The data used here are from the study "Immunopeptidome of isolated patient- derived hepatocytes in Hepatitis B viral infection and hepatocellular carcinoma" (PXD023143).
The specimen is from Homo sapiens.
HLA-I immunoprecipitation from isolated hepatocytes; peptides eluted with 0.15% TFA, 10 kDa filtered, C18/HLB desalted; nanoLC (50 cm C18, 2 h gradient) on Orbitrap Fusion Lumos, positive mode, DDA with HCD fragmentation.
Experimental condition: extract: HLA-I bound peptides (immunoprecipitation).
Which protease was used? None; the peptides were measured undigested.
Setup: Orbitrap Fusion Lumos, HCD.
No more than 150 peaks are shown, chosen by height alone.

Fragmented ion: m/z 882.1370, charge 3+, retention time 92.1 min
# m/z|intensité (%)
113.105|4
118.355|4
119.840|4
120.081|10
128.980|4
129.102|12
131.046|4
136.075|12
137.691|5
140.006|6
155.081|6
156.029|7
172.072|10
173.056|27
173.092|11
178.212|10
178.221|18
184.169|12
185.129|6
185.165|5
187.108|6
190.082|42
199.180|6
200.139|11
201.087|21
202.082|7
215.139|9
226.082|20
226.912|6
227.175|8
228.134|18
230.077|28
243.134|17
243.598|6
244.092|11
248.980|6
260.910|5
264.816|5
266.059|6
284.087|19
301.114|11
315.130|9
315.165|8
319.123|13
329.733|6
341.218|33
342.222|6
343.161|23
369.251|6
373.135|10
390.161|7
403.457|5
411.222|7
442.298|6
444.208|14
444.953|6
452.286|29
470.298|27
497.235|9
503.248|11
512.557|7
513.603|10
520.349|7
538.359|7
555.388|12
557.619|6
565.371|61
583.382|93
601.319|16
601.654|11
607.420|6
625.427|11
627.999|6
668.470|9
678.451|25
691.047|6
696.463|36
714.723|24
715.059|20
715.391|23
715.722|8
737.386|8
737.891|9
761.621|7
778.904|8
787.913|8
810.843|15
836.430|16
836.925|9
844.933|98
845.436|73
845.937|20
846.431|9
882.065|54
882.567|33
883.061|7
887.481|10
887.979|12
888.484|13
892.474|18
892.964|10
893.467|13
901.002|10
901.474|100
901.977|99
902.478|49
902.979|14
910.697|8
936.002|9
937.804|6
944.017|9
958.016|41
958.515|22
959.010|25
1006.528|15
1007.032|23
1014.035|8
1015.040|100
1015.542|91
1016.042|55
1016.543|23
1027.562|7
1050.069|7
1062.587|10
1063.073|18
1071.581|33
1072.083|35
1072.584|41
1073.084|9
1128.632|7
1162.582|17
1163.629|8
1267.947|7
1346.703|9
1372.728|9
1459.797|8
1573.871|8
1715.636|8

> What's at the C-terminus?
Glycine, symbol G.

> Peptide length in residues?
Peptide length = 24 residues.

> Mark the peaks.
120.081 → F immonium
155.081 → int TA-H2O
172.072 → y2-H2O+
173.056 → y2-NH3+
173.092 → int TA
185.129 → int LA
190.082 → y2+
199.180 → int LI-CO
200.139 → int AK
201.087 → int AE
202.082 → a2+
215.139 → int IT
226.082 → int EN-H2O
227.175 → int LI
228.134 → int NL
230.077 → b2+
244.092 → int EN
301.114 → y3-H2O+
315.130 → int AEN
315.165 → a3+
319.123 → y3+
341.218 → int NLI
342.222 → int NLI isotope
343.161 → b3+
373.135 → y4-NH3+
390.161 → y4+
444.208 → b4+
497.235 → b5-H2O+
503.248 → y5+
737.386 → b13++
737.891 → b13++ isotope
778.904 → b14-H2O++
787.913 → b14++
844.933 → b15++
845.436 → b15++ isotope
845.937 → b15++ 2nd isotope
892.474 → b16-H2O++
892.964 → b16-NH3++
893.467 → b16-NH3++ isotope
901.474 → b16++
901.977 → b16++ isotope
902.478 → b16++ 2nd isotope
902.979 → b16++ 3rd isotope
958.016 → b17++
958.515 → b17++ isotope
959.010 → b17++ 2nd isotope
1006.528 → b18-NH3++
1007.032 → b18-NH3++ isotope
1015.040 → b18++
1015.542 → b18++ isotope
1016.042 → b18++ 2nd isotope
1016.543 → b18++ 3rd isotope
1063.073 → b19-NH3++
1071.581 → b19++
1072.083 → b19++ isotope
1072.584 → b19++ 2nd isotope
1073.084 → b19++ 3rd isotope
1162.582 → b10+
1372.728 → b12+

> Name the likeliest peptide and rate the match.
NDITAKERFSPLTTNLINLLAENG [high]

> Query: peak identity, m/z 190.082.
The identity of the m/z 190.082 peak is y2+: the last 2 residues (NG), charge 1+.